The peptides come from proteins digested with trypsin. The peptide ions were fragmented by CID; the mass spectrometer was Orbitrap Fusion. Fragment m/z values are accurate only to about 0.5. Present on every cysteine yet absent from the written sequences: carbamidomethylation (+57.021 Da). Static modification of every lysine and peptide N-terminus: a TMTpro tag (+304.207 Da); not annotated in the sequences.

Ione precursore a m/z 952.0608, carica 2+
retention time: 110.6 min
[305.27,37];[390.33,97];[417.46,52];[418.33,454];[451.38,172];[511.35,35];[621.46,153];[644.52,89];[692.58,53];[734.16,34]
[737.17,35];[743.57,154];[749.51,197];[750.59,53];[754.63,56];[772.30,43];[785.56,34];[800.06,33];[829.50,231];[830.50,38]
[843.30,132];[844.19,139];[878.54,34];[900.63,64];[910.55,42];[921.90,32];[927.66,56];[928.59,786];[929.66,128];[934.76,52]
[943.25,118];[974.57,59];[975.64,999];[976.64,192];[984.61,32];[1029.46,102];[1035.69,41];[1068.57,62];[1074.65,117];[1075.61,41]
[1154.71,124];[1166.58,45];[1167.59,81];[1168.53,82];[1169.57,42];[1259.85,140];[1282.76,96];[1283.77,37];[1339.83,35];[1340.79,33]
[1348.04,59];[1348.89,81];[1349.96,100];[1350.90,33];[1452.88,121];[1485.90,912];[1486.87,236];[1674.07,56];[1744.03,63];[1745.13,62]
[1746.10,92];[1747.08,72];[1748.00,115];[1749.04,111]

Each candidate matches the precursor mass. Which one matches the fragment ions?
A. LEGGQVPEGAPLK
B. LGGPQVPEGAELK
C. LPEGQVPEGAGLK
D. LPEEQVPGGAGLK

C.

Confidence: 99%
Explained peaks:
390.33,a1
418.33,b1
451.38,y1
621.46,y3
644.52,b3
692.58,y4
743.57,y12(2+)
749.51,y5
750.59,y5 13C
829.50,b5
830.50,b5 13C
878.54,y6
900.63,a6
910.55,b6-18
928.59,b6
929.66,b6 13C
943.25,parent-18(2+)
975.64,y7
976.64,y7 13C
1074.65,y8
1075.61,y8 13C
1154.71,b8
1259.85,y10
1282.76,b10
1283.77,b10 13C
1339.83,b11
1340.79,b11 13C
1452.88,b12
1485.90,y12
1486.87,y12 13C